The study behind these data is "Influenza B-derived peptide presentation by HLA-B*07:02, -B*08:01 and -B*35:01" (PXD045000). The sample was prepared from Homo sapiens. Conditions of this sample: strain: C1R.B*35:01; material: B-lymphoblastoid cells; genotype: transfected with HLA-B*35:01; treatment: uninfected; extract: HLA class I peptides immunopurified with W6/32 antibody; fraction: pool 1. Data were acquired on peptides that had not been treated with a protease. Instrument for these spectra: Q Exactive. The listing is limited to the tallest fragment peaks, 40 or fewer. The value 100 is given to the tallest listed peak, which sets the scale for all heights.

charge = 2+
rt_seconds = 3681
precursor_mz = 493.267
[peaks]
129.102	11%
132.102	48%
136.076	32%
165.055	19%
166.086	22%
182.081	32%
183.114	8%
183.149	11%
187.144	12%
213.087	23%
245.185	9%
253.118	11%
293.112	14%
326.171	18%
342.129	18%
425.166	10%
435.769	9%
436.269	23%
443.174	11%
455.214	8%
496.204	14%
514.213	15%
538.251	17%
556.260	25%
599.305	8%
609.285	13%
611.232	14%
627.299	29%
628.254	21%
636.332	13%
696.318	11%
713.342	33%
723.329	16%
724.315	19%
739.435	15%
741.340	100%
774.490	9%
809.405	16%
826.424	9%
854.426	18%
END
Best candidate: LPDETANLL (prob. 95%)
PTMs: none
Chemical formula: C43H72N10O16
Calculated monoisotopic mass: 984.5128 Da
Share of listed intensity explained: 60%
Bonds covered: 6 of 8
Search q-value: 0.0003
Organism: Homo sapiens
Stretches of unproven order: L1-D3
Fragment assignments: 132.102 -> y1, 245.185 -> y2, 326.171 -> b3, 455.214 -> b4, 556.260 -> b5, 627.299 -> b6, 741.340 -> b7, 854.426 -> b8, 538.251 -> b5-H2O, 609.285 -> b6-H2O, 723.329 -> b7-H2O, 724.315 -> b7-NH3, 183.149 -> a2, 599.305 -> a6, 713.342 -> a7, 213.087 -> PD internal, 342.129 -> PDE internal, 443.174 -> PDET internal, 514.213 -> PDETA internal, 628.254 -> PDETAN internal